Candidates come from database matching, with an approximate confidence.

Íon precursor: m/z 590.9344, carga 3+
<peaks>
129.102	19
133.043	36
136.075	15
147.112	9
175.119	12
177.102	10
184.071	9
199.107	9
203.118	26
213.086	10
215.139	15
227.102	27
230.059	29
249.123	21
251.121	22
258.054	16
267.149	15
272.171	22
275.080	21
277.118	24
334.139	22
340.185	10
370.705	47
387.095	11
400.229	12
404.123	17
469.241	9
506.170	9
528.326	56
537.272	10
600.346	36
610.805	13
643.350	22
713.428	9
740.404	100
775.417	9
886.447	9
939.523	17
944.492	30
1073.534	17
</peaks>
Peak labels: 133.043 = a1, 175.119 = y1, 213.086 = int(PD), 249.123 = int(EF-CO), 258.054 = b2-NH3, 272.171 = y2, 275.080 = b2, 277.118 = int(EF), 334.139 = int(FEG), 370.705 = y6^2+, 387.095 = b3-NH3, 400.229 = y3, 404.123 = b3, 469.241 = int(PDKQ), 528.326 = y4, 537.272 = y9^2+, 610.805 = y10^2+, 643.350 = y5, 740.404 = y6, 944.492 = y8, 1073.534 = y9
Best hit: C[Carbamidomethyl]NEFFEGFPDKQPR
ID confidence: secure
Mods: carbamidomethylation on C1
Molecular formula: C79H111N21O24S
Cleavages seen: 11 of 13
Species: Homo sapiens
Observed mass: 1769.781 Da
Residues the ladder does not order: C1-N2, G7-F8

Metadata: organism=Homo sapiens. Experimental condition: clinical group: rheumatoid arthritis; material: CD14+ monocytes; treatment: tocilizumab; time: 4 months; method: LC-MS/MS Q Exactive. Fragmentation method: HCD.